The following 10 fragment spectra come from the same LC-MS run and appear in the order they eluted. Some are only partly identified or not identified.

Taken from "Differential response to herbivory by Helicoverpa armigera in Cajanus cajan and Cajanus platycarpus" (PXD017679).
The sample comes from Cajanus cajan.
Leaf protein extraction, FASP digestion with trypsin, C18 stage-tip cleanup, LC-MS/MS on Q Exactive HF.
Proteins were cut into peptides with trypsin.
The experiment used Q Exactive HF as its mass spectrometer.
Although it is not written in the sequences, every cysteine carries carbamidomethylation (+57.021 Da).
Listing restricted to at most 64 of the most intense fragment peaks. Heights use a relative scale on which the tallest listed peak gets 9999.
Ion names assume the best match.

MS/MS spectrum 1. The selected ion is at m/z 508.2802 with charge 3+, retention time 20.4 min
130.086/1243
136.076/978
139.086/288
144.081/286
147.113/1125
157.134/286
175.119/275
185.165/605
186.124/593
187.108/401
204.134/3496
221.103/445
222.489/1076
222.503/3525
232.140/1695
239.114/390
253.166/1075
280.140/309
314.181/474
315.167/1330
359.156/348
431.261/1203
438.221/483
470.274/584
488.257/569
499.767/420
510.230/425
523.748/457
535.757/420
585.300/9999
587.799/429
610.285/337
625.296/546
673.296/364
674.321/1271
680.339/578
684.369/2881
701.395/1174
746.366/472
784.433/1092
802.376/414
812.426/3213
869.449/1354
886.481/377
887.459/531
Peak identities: nothing assigned
Rank 1: none found

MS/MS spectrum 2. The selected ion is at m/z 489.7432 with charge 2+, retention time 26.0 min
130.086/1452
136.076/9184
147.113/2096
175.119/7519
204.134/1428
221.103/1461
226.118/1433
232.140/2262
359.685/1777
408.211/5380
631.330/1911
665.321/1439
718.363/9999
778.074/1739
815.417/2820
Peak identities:
175.119  y1 +R
631.330  y5
718.363  y6 +S
359.685  y6++
815.417  y7 +P
408.211  y7++
136.076  Y immonium
Rank 1: YPSGHYVR
Conf.: 85%
Also possible: another sequence or form (15%)
Modified residues: none; Formula: C45H63N13O12; Intensity explained: 74%; Organism: Cajanus cajan

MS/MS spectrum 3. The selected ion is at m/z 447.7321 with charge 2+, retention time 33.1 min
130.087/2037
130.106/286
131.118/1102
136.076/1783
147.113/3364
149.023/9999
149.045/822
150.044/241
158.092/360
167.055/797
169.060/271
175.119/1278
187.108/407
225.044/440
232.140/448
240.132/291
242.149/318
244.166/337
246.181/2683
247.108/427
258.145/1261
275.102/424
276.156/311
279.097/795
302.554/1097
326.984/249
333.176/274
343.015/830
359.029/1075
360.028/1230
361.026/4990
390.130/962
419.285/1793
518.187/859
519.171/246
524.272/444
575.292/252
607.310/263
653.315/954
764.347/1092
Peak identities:
147.113  y1 +K
246.181  y2 +V
524.272  y4 +YD
653.315  y5 +E
242.149  b2 +LQ
130.087  y1-NH3
764.347  y6-NH3
136.076  Y immonium
Rank 1: LQEYDVK
Conf.: 50%
Also possible: another sequence or form (50%)

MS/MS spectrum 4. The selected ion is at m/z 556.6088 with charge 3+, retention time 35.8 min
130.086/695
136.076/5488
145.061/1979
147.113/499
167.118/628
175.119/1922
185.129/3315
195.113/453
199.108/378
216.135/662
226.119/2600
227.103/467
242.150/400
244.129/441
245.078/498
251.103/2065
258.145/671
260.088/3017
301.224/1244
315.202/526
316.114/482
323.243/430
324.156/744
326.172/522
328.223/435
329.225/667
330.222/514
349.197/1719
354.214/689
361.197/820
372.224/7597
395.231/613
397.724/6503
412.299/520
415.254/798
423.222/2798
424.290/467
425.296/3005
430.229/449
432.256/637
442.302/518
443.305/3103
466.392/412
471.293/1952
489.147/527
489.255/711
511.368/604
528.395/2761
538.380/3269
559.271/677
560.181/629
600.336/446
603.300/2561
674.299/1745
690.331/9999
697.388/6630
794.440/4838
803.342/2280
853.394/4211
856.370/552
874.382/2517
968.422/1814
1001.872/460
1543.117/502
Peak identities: nothing assigned
Rank 1: no peptide assigned

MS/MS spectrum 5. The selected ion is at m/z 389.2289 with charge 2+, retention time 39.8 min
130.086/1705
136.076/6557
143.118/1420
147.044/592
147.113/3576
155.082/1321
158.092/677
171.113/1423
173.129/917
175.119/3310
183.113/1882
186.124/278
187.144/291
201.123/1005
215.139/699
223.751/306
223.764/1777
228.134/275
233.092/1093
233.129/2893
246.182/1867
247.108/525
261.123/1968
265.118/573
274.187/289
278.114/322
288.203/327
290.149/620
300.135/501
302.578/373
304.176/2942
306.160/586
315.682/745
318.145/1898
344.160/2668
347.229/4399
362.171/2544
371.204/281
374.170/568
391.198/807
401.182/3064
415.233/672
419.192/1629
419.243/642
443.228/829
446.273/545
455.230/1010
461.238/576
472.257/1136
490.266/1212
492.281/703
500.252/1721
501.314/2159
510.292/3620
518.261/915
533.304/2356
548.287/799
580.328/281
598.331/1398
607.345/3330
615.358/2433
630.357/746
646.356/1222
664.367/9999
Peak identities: nothing assigned
Rank 1: unassigned

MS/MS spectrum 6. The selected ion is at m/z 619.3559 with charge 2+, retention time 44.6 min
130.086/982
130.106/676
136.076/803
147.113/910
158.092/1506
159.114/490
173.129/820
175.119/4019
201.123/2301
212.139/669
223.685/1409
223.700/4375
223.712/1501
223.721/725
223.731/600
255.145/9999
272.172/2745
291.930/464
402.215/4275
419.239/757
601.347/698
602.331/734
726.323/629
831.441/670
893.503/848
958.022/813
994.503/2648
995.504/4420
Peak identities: nothing assigned
Rank 1: no confident match

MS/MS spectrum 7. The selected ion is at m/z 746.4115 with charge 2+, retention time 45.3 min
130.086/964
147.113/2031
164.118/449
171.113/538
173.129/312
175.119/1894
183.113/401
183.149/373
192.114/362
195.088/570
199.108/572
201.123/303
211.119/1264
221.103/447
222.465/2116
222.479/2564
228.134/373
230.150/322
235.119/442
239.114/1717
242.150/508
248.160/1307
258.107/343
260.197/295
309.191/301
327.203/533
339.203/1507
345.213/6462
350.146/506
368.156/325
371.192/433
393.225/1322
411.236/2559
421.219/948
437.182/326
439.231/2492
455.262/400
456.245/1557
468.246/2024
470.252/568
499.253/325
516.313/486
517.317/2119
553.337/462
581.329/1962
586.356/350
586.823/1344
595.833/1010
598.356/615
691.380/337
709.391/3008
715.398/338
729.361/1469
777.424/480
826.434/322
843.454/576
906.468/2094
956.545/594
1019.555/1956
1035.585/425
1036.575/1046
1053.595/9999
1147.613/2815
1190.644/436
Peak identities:
147.113  y1 +K
248.160  y2 +T
345.213  y3 +P
586.356  y5 +LQ
715.398  y6 +E
843.454  y7 +Q
956.545  y8 +L
1053.595  y9 +P
1190.644  y10 +H
595.833  y10++
201.123  b2 +VT
439.231  b4 +TH
777.424  b7 +PLQ
906.468  b8 +E
1019.555  b9 +L
1147.613  b10 +Q
130.086  y1-NH3
230.150  y2-H2O
327.203  y3-H2O
455.262  y4-H2O
456.245  y4-NH3
826.434  y7-NH3
1035.585  y9-H2O
1036.575  y9-NH3
586.823  y10-H2O++
183.113  b2-H2O
421.219  b4-H2O
173.129  a2
411.236  a4
171.113  int. PT-CO
199.108  int. PT
211.119  int. TH-CO
221.103  int. TH-H2O
235.119  int. HP
239.114  int. TH
242.150  int. LQ
258.107  int. QE
339.203  int. PLQ
371.192  int. LQE
468.246  int. PLQE
499.253  int. QELQ
581.329  int. PLQEL
709.391  int. PLQELQ
Rank 1: VTTHPLQELQPTK
Conf.: 98%
Modified residues: none; Formula: C66H110N18O21; Intensity explained: 77%; Organism: Cajanus cajan

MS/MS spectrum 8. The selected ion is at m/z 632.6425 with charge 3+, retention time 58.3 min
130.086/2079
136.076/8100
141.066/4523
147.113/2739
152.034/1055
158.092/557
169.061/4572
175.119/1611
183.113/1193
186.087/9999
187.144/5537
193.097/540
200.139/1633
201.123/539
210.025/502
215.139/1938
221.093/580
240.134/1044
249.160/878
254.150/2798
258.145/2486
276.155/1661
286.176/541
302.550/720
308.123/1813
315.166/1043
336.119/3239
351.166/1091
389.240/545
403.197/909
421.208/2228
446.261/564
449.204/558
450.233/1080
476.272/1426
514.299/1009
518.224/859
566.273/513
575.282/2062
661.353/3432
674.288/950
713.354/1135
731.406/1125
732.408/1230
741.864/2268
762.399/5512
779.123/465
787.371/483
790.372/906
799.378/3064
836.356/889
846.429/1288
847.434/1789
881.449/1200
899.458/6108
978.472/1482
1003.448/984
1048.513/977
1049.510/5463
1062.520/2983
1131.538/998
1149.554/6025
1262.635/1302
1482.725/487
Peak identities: nothing assigned
Rank 1: not identified

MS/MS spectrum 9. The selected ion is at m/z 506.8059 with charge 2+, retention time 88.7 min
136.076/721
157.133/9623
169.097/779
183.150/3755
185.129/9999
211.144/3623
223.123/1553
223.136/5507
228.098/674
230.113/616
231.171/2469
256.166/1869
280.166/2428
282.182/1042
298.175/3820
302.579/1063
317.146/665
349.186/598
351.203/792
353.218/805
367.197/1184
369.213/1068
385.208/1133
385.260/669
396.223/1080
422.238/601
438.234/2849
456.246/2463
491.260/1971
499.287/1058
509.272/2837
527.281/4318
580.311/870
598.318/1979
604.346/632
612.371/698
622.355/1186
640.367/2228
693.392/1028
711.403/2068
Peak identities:
231.171  y2 +LV
185.129  b2 +AL
256.166  b3 +A
353.218  b4 +P
640.367  b7 +LSS
711.403  b8 +A
622.355  b7-H2O
693.392  b8-H2O
157.133  a2
612.371  a7
230.113  int. SAA
280.166  int. PLS-H2O
282.182  int. LAP
298.175  int. PLS
317.146  int. SSAA
369.213  int. APLS
385.208  int. PLSS
456.246  int. PLSSA
527.281  int. PLSSAA
Rank 1: ALAPLSSAALV
Conf.: 90%
Modified residues: none; Formula: C46H81N11O14; Intensity explained: 59%; Organism: Cajanus cajan

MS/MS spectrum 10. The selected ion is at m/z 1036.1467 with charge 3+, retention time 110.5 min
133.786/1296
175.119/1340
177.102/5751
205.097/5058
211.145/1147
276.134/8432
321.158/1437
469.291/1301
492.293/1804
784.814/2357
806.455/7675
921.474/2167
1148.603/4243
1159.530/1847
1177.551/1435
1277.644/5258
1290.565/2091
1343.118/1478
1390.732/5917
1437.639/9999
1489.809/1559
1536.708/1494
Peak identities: nothing assigned
Rank 1: unassigned